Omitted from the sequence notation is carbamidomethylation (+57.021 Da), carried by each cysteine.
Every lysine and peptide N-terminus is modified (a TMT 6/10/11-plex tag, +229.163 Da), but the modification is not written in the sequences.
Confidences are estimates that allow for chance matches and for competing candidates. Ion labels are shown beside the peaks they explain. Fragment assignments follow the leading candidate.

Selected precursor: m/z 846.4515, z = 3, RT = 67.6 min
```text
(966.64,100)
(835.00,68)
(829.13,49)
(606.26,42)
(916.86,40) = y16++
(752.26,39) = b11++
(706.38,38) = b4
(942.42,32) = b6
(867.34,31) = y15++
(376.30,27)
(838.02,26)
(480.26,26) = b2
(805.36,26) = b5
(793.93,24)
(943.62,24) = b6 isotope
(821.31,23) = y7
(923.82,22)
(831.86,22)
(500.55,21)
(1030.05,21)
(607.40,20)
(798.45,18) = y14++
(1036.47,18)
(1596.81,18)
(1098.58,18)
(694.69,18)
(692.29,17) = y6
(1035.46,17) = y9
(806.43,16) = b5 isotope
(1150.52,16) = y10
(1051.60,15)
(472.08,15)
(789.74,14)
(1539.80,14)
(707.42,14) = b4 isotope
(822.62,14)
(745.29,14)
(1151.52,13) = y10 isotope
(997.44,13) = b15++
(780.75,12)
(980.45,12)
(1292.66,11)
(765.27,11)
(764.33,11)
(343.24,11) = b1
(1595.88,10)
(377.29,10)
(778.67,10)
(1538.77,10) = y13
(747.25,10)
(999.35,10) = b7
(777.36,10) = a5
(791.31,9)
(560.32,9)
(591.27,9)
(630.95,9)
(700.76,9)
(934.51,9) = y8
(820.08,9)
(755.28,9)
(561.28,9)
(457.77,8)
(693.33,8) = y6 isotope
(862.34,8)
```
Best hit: LHPEVHGPYQDTLEFLLGSR (99%)
Modified residues: only the fixed ones
Mass error: +2.0 ppm
Intensity explained: 37%
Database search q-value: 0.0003
Protein match: FERM, ARHGEF and pleckstrin domain-containing protein 2 (FARP2, O94887)
Location: 284-303

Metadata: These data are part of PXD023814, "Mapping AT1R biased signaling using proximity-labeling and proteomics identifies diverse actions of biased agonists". The sample originates from Homo sapiens. Sample conditions: material: cells (streptavidin-enriched proximity-labeled proteins); genotype: doxycycline-inducible AT1R-APEX overexpression; extract: biotin-streptavidin enrichment; method: TMT multiplexed labeling, Orbitrap. Proteins were subjected to digestion with trypsin. Fragment ions were generated by CID. The fragment scans are low resolution (about ±0.5 m/z).